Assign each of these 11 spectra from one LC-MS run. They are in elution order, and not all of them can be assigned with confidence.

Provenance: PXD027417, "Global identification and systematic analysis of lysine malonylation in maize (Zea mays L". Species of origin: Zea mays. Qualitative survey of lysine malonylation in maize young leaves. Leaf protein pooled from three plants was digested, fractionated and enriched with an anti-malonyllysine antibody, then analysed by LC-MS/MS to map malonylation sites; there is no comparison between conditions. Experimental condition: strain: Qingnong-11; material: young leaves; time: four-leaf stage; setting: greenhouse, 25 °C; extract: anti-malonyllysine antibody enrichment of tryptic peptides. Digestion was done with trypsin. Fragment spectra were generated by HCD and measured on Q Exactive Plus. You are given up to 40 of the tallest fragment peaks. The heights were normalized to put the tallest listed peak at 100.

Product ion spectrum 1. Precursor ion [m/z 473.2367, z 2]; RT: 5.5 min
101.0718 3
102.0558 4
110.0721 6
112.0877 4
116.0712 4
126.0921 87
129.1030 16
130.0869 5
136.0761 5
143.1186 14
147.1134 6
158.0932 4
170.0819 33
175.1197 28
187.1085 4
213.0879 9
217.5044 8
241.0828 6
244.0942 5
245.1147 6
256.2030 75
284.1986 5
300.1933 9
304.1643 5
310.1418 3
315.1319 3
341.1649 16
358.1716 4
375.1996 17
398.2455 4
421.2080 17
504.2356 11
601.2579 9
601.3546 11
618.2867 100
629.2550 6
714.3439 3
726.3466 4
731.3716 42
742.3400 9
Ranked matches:
* K(+86.00)LNEAER: 0.98
Intensity explained: 39%
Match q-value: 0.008
Precursor neutral mass: 944.459 Da
Labelled peaks:
ion	m/z
imm. E	102.0558
imm. R-NH3	112.0877
y1-NH3	158.0932
y1	175.1197
a1	187.1085
a2	300.1933
y2	304.1643
internal-NEA	315.1319
y3-NH3	358.1716
y3	375.1996
y5-NH3	601.2579
y5	618.2867
y6-NH3	714.3439
y6	731.3716

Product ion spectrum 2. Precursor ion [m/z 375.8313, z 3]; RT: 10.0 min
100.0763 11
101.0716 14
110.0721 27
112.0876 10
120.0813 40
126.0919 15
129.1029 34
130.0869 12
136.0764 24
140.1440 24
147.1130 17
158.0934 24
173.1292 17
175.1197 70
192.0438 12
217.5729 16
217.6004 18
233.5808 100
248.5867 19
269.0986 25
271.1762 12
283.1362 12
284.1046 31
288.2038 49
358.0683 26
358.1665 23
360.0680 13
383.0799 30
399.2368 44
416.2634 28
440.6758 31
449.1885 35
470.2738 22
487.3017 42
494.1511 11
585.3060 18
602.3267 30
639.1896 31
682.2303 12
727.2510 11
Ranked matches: no reliable match
Precursor neutral mass: 1124.472 Da

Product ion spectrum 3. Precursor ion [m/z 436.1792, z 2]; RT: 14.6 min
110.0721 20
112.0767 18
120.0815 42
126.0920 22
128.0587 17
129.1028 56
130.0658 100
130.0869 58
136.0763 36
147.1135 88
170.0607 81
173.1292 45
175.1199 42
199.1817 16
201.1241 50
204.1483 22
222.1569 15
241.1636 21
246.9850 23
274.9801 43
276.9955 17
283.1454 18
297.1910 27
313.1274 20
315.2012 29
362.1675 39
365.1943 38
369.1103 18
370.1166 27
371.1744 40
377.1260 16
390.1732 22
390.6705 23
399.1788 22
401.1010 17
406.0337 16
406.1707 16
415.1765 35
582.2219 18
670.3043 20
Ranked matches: no reliable match
Precursor neutral mass: 870.344 Da

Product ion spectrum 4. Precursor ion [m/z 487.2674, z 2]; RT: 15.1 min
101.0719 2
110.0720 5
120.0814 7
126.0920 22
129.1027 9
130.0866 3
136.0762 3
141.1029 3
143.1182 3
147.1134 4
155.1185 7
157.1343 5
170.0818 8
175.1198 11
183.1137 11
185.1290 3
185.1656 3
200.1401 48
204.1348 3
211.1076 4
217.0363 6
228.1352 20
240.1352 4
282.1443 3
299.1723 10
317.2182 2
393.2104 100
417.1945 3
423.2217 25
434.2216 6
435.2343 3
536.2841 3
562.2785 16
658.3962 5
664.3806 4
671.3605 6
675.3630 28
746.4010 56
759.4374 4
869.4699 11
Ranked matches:
* NLALQC(+57.02)VR: 0.95
Intensity explained: 45%
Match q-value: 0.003
Precursor neutral mass: 972.520 Da
Labelled peaks:
ion	m/z
imm. Q	101.0719
internal-LA-CO	157.1343
y1	175.1198
internal-LA	185.1290
a2	200.1401
b2-NH3	211.1076
b2	228.1352
b3-NH3	282.1443
b3	299.1723
y3-NH3	417.1945
y3	434.2216
y4	562.2785
y5	675.3630
y6	746.4010

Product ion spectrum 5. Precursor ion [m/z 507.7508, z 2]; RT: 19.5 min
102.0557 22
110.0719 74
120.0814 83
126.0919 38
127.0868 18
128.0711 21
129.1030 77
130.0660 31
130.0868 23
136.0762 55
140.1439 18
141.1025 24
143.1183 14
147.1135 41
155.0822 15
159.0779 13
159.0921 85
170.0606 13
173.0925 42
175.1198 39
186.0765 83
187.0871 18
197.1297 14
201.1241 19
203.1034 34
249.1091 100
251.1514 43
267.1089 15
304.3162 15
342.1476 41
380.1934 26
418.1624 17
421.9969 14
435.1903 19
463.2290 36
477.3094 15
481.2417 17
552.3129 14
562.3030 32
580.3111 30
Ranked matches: no confident match
Precursor neutral mass: 1013.487 Da

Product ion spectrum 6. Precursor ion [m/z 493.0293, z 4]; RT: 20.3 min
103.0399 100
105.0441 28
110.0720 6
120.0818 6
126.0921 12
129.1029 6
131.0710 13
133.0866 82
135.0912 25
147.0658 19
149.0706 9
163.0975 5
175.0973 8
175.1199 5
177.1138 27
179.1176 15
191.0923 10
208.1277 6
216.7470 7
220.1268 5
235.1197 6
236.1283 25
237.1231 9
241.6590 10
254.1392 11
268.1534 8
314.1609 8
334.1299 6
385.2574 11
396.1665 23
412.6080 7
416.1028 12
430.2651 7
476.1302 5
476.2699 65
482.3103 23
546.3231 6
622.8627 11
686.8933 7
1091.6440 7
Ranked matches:
* LTRPELGHLGK(+86.00)AGAPPLR: 0.60
Precursor neutral mass: 1968.088 Da
Labelled peaks:
ion	m/z
imm. H	110.0720
y1	175.1199
y4^2	241.6590
y3	385.2574
y4	482.3103
y13^2	686.8933

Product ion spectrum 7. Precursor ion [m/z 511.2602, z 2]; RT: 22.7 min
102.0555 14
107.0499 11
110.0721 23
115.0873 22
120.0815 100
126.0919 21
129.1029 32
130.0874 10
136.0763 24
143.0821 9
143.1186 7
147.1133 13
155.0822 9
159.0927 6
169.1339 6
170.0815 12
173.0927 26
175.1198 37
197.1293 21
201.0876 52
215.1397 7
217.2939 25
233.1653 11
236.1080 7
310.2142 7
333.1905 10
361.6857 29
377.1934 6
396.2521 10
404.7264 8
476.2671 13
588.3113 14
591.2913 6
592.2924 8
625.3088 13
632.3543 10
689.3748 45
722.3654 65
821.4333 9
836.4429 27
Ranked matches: no confident match
Precursor neutral mass: 1020.506 Da

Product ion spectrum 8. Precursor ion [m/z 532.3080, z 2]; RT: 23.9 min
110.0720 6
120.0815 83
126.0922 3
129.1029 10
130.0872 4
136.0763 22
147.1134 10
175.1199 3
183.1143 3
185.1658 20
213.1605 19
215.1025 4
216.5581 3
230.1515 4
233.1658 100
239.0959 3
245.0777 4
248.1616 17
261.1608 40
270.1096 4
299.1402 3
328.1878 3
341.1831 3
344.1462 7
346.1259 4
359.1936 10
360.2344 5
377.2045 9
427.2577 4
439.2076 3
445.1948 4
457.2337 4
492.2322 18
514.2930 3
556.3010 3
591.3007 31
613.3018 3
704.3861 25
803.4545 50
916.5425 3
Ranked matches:
* FIVIVDETK: 0.99
Intensity explained: 88%
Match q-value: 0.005
Precursor neutral mass: 1062.601 Da
Labelled peaks:
ion	m/z
imm. F	120.0815
y1-H2O	129.1029
y1-NH3	130.0872
y1	147.1134
internal-IV-CO	185.1658
internal-IV	213.1605
internal-VD	215.1025
y2-H2O	230.1515
a2	233.1658
internal-DE	245.0777
y2	248.1616
b2	261.1608
internal-IVD	328.1878
internal-VDE	344.1462
internal-DET	346.1259
y3-H2O	359.1936
y3	377.2045
internal-VIVD	427.2577
internal-VDET	445.1948
internal-IVDE	457.2337
y4	492.2322
y5	591.3007
y6	704.3861
y7	803.4545
y8	916.5425

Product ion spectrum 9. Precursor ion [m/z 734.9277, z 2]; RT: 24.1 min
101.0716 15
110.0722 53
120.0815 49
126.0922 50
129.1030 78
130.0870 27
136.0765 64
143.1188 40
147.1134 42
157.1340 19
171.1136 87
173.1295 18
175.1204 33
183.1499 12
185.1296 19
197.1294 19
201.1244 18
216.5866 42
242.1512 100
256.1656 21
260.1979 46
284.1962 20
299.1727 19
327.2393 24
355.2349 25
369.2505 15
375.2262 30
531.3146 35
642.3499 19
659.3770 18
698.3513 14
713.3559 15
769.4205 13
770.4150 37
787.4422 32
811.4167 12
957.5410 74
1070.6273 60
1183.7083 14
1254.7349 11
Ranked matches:
* VAALLK(+86.00)QQGVDLK: 0.99
Intensity explained: 55%
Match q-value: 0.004
Precursor neutral mass: 1467.841 Da
Labelled peaks:
ion	m/z
imm. Q	101.0716
y1-H2O	129.1030
y1-NH3	130.0870
a2	143.1188
y1	147.1134
internal-AL-CO	157.1340
b2	171.1136
internal-AL	185.1296
b3	242.1512
internal-AAL	256.1656
y2	260.1979
a4	327.2393
b4	355.2349
internal-AALL	369.2505
y3	375.2262
y5	531.3146
y6-NH3	642.3499
y6	659.3770
y7-H2O	769.4205
y7-NH3	770.4150
y7	787.4422

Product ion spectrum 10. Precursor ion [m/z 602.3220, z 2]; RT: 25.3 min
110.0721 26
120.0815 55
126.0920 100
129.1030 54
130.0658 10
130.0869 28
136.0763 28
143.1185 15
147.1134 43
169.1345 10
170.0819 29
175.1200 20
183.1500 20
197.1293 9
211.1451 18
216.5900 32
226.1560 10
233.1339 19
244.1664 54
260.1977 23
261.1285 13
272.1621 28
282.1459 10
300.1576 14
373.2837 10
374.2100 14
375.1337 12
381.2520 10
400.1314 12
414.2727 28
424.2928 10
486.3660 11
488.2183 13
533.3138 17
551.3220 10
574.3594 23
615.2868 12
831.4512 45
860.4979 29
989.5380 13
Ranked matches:
* K(+86.00)EC(+57.02)VDLLLK: 0.98
Intensity explained: 22%
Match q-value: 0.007
Precursor neutral mass: 1202.629 Da
Labelled peaks:
ion	m/z
y1-H2O	129.1030
y1-NH3	130.0869
y1	147.1134
y2	260.1977
y3	373.2837
y4	486.3660
y7	860.4979
y8	989.5380

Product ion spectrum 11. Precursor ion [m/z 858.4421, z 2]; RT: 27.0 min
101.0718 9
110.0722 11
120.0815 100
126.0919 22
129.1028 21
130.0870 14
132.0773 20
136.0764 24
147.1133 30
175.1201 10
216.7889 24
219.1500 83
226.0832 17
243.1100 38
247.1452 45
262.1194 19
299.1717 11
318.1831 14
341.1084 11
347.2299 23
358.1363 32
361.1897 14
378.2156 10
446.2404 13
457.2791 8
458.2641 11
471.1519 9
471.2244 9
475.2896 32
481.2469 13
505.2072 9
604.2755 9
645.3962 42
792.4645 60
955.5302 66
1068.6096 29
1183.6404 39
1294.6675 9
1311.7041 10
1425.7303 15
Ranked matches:
* VFNQDLYFK(+86.00)QTVK: 0.90
Intensity explained: 54%
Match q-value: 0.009
Precursor neutral mass: 1714.870 Da
Labelled peaks:
ion	m/z
imm. Q	101.0718
imm. F	120.0815
y1-H2O	129.1028
y1-NH3	130.0870
imm. Y	136.0764
y1	147.1133
a2	219.1500
internal-NQ	243.1100
b2	247.1452
internal-FN	262.1194
y3	347.2299
internal-NQD	358.1363
b3	361.1897
y4-H2O	457.2791
y4-NH3	458.2641
internal-NQDL	471.2244
y4	475.2896
internal-FNQD	505.2072
b5	604.2755